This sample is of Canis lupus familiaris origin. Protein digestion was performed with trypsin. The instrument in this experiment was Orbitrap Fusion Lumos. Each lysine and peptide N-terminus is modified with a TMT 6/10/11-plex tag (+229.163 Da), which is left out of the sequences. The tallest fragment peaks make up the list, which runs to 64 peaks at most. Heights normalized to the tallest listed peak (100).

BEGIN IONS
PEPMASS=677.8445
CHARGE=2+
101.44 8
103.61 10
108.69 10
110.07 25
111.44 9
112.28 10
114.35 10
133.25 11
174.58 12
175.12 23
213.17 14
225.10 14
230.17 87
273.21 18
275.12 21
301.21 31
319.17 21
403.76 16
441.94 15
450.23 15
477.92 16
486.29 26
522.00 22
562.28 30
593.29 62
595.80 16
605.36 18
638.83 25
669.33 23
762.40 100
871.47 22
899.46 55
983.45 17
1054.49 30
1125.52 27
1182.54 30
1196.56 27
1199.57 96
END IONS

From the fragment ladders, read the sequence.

The 2+ precursor ion, m/z 677.8445, has neutral mass 1353.674 Da.

Take water plus a proton (19.018) as the start and read the y series from the C-terminus:
y1 175.12: +156.10 = R
y3 319.17: +144.05 = a gap (could be G + S, in either order)
y5 593.29: +274.12 = tentatively H + H
y? 983.45: +390.16 = an unread stretch
y? 1054.49: +71.04 = A
The gap from the last y ion to the whole peptide (MH+) is 300.19, which corresponds to A with the terminal +229.16

b ladder as read from the N-terminus, with a proton (1.007) as the base:
b1 301.21: +300.20 = A with the terminal +229.16
b3 486.29: +185.08 = a gap (could be A + N, or G + Q, in either order)
b5 762.40: +276.11 = a gap (could be E + F, in either order)
b6 899.46: +137.06 = H

Given the precursor mass, the b ion at 486.29 and the y ion at 983.45 break bonds that are 114.05 apart: N
Given the precursor mass, the b ion at 899.46 and the y ion at 319.17 break bonds that are 137.06 apart: H

Partial sequence: AAN[gap 276.11]HH[gap 144.05]R.

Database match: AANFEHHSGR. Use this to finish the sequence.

FE weighs 276.111, for the gap of 276.11.
SG weighs 144.053, for the gap of 144.05.
Calculated mass 1353.674 Da; observed 1353.674 Da.

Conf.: 99%
Identified fragments: b5 (762.40) | tag ion (230.17) | y5 (593.29) | b6 (899.46) | b1 (301.21) | y9 (1054.49) | b8(2+) (562.28) | b3 (486.29) | immonium H (110.07) | parent-NH3(2+) (669.33) | y1 (175.12) | a6 (871.47) | HH internal (275.12) | y3 (319.17) | a1 (273.21) | y8 (983.45) | b6(2+) (450.23) | HS internal (225.10)